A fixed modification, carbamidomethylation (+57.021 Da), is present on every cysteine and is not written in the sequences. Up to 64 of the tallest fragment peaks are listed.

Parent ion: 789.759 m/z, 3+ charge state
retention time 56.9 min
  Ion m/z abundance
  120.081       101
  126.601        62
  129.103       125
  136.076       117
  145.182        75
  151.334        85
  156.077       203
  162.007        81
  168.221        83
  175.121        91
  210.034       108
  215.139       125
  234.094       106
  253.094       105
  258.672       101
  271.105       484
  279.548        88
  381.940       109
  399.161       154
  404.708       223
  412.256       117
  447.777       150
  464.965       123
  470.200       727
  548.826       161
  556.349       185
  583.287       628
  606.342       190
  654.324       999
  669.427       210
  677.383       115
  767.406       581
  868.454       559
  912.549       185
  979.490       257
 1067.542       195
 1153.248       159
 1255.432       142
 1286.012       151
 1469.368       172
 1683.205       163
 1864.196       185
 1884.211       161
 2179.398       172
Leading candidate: KNLVTLATATTDAAQTLALAQDH
Match confidence: very high, 99%
PTMs: none | Calculated monoisotopic mass: 2366.2442 Da | Source protein: Protein Mdm4 (MDM4, O15151) | Residues: 104-126 | Organism: Homo sapiens | Measured neutral mass: 2366.255 Da
What each peak is: y1 +H 156.077, y2 +D 271.105, y3 +Q 399.161, y4 +A 470.200, y5 +L 583.287, y6 +A 654.324, y7 +L 767.406, y8 +T 868.454, y10 +AQ 1067.542, b5 556.349, b6 +L 669.427, b9 +ATA 912.549, y2-18 253.094, y9-17 979.490, b8-18^2 412.256, b9-18^2 447.777, b11-18^2 548.826, b12-18^2 606.342, b14-18^2 677.383, TL internal 215.139

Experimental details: The sample was prepared from Homo sapiens. Dissociation method: HCD.